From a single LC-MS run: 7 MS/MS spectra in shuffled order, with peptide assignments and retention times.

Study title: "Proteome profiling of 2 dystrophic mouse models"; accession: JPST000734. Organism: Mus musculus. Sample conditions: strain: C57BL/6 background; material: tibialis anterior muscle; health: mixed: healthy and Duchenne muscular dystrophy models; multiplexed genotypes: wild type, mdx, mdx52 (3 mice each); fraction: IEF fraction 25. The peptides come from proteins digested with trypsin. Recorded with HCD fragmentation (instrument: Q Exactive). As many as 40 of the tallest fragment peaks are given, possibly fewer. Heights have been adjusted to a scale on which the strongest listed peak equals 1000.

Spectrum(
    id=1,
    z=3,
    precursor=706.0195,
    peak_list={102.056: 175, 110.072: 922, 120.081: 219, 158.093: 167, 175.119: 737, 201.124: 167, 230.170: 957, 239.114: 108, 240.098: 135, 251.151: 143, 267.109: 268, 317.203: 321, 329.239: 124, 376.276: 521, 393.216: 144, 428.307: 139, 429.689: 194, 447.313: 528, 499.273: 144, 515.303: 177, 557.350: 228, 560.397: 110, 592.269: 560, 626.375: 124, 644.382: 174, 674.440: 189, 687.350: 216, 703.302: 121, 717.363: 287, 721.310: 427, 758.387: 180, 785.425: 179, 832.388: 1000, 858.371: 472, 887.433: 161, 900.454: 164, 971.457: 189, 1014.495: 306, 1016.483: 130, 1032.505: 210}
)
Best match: (tmt)-SPTSDDISLLHESQSDR
How sure: 99%
What each peak is: y_1 +R (175.12) | y_5 (592.27) | y_6 +E (721.31) | y_7 +H (858.37) | y_7^2 (429.69) | y_8 +L (971.46) | b_1 +(tmt)-S (317.20) | b_3 +PT (515.30) | b_5 +SD (717.36) | b_6 +D (832.39) | b_8 +IS (1032.51) | y_1-NH3 (158.09) | y_6-H2O (703.30) | b_8-H2O (1014.50) | int. IS (201.12) | int. HE-CO (239.11) | int. LH (251.15) | int. HE (267.11) | imm E (102.06) | imm H (110.07) | tag ion (230.17)
Eluted at 36.2 min

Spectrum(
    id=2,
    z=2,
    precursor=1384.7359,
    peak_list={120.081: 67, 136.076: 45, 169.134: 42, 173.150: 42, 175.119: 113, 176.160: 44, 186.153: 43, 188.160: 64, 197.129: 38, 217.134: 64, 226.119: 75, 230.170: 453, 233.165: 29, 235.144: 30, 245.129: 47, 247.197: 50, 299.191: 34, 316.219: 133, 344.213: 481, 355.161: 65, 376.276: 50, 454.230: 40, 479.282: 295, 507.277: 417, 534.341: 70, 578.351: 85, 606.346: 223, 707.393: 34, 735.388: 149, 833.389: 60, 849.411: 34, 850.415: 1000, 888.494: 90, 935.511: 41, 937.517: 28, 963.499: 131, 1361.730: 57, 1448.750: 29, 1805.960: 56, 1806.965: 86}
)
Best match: (tmt)-NYVEDIPFLSPVYNPQEVFIR
How sure: 99%
What each peak is: y_1 +R (175.12) | y_4 +VFI (534.34) | y_7 +PQE (888.49) | y_11 (1361.73) | y_12 +S (1448.75) | y_15 +PFL (1805.96) | b_1 +(tmt)-N (344.21) | b_2 +Y (507.28) | b_3 +V (606.35) | b_4 +E (735.39) | b_5 +D (850.42) | b_6 +I (963.50) | b_5-NH3 (833.39) | a_1 (316.22) | a_2 (479.28) | a_3 (578.35) | a_4 (707.39) | int. PV-CO (169.13) | int. PV (197.13) | int. PF-CO (217.13) | int. PQ (226.12) | int. PF (245.13) | int. PQE (355.16) | int. PQEV (454.23) | imm F (120.08) | imm Y (136.08) | tag ion (230.17) | y_15 isotope (1806.97)
Eluted at 60.4 min

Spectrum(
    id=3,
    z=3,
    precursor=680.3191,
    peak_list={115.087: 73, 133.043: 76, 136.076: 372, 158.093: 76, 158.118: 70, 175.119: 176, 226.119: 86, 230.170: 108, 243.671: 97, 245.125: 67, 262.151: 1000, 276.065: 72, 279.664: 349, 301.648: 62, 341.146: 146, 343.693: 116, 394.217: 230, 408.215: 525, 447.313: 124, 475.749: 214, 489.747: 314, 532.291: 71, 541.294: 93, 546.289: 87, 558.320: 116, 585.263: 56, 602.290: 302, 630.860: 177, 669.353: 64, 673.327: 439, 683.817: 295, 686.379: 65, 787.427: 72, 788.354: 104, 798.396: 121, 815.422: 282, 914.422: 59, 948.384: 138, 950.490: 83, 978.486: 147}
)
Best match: (tmt)-RGDAGEYLC(cam)DAPQDSR
How sure: 99%
What each peak is: y_1 +R (175.12) | y_2 +S (262.15) | y_5 +PQD (602.29) | y_5^2 (301.65) | y_6 +A (673.33) | y_7 +D (788.35) | y_8 +C(cam) (948.38) | b_3 +(tmt)-RGD (558.32) | b_3^2 (279.66) | b_5 +AG (686.38) | b_5^2 (343.69) | b_6 +E (815.42) | b_6^2 (408.22) | b_7 +Y (978.49) | b_7^2 (489.75) | b_8^2 +L (546.29) | b_10^2 +C(cam)D (683.82) | y_1-NH3 (158.09) | y_2-NH3 (245.13) | y_5-NH3 (585.26) | b_3-NH3 (541.29) | b_5-NH3 (669.35) | b_6-NH3 (798.40) | a_6 (787.43) | a_7 (950.49) | int. PQ (226.12) | int. C(cam)D (276.07) | int. PQD (341.15) | imm C(cam) (133.04) | imm Y (136.08) | tag ion (230.17)
Eluted at 25.5 min

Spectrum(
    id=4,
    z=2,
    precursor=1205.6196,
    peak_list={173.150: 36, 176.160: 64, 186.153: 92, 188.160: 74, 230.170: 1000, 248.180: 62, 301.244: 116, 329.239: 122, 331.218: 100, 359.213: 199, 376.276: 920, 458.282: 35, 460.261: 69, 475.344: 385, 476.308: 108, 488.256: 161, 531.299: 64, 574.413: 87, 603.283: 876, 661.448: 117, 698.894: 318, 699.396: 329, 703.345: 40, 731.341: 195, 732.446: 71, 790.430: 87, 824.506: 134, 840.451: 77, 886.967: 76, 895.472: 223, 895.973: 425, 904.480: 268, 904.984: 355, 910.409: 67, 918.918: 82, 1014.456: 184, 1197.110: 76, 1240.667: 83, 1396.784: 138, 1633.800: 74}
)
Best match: (tmt)-EEDQPADRWTEYSVVK(tmt)
How sure: 99%
What each peak is: y_1 +K(tmt) (376.28) | y_2 +V (475.34) | y_3 +V (574.41) | y_4 +S (661.45) | y_5 +Y (824.51) | y_8 +WTE (1240.67) | y_9 +R (1396.78) | y_9^2 (698.89) | y_12^2 +PAD (840.45) | y_13^2 +Q (904.48) | b_1 +(tmt)-E (359.21) | b_2 +E (488.26) | b_3 +D (603.28) | b_4 +Q (731.34) | b_7 +PAD (1014.46) | b_13^2 (918.92) | y_13-H2O^2 (895.47) | y_13-NH3^2 (895.97) | b_13-NH3^2 (910.41) | a_1 (331.22) | a_2 (460.26) | a_4 (703.35) | precursor-NH3^2 (1197.11) | tag ion (230.17) | y_9^2 isotope (699.40) | y_13^2 isotope (904.98)
Eluted at 41.4 min

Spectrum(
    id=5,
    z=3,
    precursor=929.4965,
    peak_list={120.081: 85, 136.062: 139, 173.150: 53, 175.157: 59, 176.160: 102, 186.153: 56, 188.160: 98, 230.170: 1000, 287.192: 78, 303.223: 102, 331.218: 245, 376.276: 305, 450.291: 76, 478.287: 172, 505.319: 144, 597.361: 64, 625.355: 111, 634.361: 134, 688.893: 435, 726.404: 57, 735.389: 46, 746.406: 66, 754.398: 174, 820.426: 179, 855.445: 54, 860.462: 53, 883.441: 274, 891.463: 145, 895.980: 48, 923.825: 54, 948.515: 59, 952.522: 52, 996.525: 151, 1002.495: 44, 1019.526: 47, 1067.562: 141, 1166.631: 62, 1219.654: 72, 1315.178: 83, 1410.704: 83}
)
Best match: (tmt)-TFFEELAVEDK(tmt)QAGEEEK(tmt)
How sure: 99%
What each peak is: y_1 +K(tmt) (376.28) | y_2 +E (505.32) | y_3 +E (634.36) | y_5 +GE (820.43) | y_6 +A (891.46) | y_7 +Q (1019.53) | y_8^2 +K(tmt) (688.89) | y_9^2 +D (746.41) | y_11^2 +VE (860.46) | y_12^2 +A (895.98) | y_13^2 +L (952.52) | b_1 +(tmt)-T (331.22) | b_2 +F (478.29) | b_3 +F (625.36) | b_4 +E (754.40) | b_5 +E (883.44) | b_6 +L (996.53) | b_7 +A (1067.56) | b_8 +V (1166.63) | b_10 +ED (1410.70) | b_12^2 +K(tmt)Q (948.52) | y_7-NH3 (1002.50) | a_1 (303.22) | a_2 (450.29) | a_3 (597.36) | a_4 (726.40) | a_5 (855.45) | precursor-NH3^3 (923.83) | imm F (120.08) | tag ion (230.17)
Eluted at 50.5 min

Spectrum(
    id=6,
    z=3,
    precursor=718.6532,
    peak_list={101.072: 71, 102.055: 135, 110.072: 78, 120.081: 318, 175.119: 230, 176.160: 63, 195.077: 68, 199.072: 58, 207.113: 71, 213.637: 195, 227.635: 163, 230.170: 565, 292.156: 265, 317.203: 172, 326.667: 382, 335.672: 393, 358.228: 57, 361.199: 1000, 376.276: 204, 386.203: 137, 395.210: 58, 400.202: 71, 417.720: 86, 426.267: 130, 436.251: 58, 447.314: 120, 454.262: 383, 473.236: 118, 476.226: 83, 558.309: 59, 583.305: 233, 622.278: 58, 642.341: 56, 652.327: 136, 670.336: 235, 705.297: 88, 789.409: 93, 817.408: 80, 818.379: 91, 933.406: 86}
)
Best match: (tmt)-SHESFQEM(ox)DLNDDWR
How sure: 99%
What each peak is: y_1 +R (175.12) | y_2 +W (361.20) | y_3 +D (476.23) | y_5 +ND (705.30) | y_6 +L (818.38) | y_7 +D (933.41) | b_1 +(tmt)-S (317.20) | b_2 +H (454.26) | b_2^2 (227.64) | b_3 +E (583.31) | b_3^2 (292.16) | b_4 +S (670.34) | b_4^2 (335.67) | b_5 +F (817.41) | b_6^2 +Q (473.24) | b_2-H2O (436.25) | b_4-H2O (652.33) | b_4-H2O^2 (326.67) | b_5-H2O^2 (400.20) | a_2 (426.27) | a_4 (642.34) | a_5 (789.41) | imm Q (101.07) | imm E (102.06) | imm H (110.07) | imm F (120.08) | tag ion (230.17)
Eluted at 34.4 min

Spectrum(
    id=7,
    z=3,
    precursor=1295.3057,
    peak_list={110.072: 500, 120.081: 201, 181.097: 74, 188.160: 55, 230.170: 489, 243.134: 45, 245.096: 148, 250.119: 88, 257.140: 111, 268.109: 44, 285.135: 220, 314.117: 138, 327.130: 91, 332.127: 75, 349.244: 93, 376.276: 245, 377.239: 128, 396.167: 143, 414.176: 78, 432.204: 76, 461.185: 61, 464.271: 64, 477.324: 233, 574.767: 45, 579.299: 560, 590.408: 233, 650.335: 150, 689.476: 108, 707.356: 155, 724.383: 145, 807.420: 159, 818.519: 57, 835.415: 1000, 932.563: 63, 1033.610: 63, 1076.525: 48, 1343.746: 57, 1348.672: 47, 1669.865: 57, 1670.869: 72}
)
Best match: (tmt)-FSDAGQPM(ox)SFVLEFHFEPNDYFTNEVLTK(tmt)
How sure: 99%
What each peak is: y_1 +K(tmt) (376.28) | y_2 +T (477.32) | y_3 +L (590.41) | y_4 +V (689.48) | y_5 +E (818.52) | y_6 +N (932.56) | y_7 +T (1033.61) | y_9 +YF (1343.75) | y_12 +PND (1669.87) | b_1 +(tmt)-F (377.24) | b_2 +S (464.27) | b_3 +D (579.30) | b_4 +A (650.34) | b_5 +G (707.36) | b_6 +Q (835.42) | b_11-CH4SO (1348.67) | a_1 (349.24) | a_6 (807.42) | int. LE (243.13) | int. PM(ox) (245.10) | int. FH-CO (257.14) | int. FH (285.14) | int. PM(ox)S-H2O (314.12) | int. PND (327.13) | int. PM(ox)S (332.13) | int. EFH-H2O (396.17) | int. EFH (414.18) | int. FHF (432.20) | imm H (110.07) | imm F (120.08) | tag ion (230.17) | y_12 isotope (1670.87)
Eluted at 59.1 min